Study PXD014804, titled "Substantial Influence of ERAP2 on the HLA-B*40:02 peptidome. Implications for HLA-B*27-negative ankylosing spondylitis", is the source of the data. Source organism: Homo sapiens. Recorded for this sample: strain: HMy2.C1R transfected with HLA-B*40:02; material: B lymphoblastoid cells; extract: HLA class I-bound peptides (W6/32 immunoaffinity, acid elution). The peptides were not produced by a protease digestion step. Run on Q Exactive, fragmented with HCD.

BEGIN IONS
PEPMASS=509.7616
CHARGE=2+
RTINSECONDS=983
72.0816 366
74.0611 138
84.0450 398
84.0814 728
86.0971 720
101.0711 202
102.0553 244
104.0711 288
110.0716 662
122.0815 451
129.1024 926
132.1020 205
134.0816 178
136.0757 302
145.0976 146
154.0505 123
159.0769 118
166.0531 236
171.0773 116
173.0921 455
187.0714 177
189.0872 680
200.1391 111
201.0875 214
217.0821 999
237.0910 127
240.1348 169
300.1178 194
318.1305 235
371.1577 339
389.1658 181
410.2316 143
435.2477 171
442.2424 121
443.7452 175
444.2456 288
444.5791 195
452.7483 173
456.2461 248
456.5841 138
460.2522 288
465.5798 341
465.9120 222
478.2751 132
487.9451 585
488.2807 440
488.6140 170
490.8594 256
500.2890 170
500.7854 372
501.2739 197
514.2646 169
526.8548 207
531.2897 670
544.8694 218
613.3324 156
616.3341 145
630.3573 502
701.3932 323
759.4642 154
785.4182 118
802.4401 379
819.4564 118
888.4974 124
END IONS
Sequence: SETAVAKNQA 99%
Mods: none | Molecular formula: C41H71N13O17 | Explained intensity: 41% | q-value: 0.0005 | Protein: ATP-citrate synthase (ACLY, P53396) | Protein positions: 769-778 | Observed mass: 1017.509 Da | Order not fixed by the main ion series: S1-E2, K7-A10
Identified fragments: imm V (72.0816), imm T (74.0611), imm E-H2O (84.0450), imm K-NH3 (84.0814), imm Q (101.0711), imm E (102.0553), a2 (189.0872), y2-NH3 (201.0875), b2 (217.0821), b3-H2O (300.1178), b3 (318.1305), b4-H2O (371.1577), b4 (389.1658), y4-H2O (442.2424), y4 (460.2522), y5-NH3 (514.2646), y5 (531.2897), y6-NH3 (613.3324), y6 (630.3573), y7 (701.3932), y8-NH3 (785.4182), y8 (802.4401)